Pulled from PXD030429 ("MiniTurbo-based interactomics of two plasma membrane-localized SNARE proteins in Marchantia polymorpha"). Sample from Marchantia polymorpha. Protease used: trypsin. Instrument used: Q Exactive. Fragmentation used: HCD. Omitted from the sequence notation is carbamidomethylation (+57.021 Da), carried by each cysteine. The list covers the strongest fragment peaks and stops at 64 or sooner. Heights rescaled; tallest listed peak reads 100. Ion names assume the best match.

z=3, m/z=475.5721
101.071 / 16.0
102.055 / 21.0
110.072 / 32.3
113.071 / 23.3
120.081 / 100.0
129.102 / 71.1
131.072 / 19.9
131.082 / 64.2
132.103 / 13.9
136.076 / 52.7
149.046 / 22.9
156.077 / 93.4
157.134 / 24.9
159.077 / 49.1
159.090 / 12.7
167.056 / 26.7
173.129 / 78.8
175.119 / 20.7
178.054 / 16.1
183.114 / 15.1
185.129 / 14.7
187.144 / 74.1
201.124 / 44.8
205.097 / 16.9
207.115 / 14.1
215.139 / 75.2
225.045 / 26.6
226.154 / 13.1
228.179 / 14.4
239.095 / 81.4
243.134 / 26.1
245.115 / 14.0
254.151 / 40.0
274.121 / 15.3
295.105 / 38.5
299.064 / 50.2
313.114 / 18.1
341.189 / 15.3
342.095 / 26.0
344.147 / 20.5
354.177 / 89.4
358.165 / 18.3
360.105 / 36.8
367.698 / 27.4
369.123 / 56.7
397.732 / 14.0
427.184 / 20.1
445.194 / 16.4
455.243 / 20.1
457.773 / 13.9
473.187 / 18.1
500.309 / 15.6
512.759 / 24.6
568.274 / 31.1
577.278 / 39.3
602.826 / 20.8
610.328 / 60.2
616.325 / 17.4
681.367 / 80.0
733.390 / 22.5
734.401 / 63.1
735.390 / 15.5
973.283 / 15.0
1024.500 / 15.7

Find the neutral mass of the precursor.
1423.694 Da, calculated as (m/z − 1.00728) × 3.

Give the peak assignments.
E immonium	102.06
H immonium	110.07
a2+	131.08
y1+	156.08
b2+	159.08
b3-H2O+	254.15
y7++	341.19
internal EDD-H2O	342.10
internal DDI	344.15
y3+	354.18
internal EDD	360.11
y8++	397.73
internal SLED	445.19
y9++	455.24
internal LEDD	473.19
y10++	512.76
y11-H2O++	568.27
y11++	577.28
y6+	610.33
y7+	681.37
y10+	1024.50

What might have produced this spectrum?
ASLEDDIAGAKPTH
ID confidence: confident, 99%
Could also be: none close

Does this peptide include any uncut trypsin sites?
Missed sites: 0.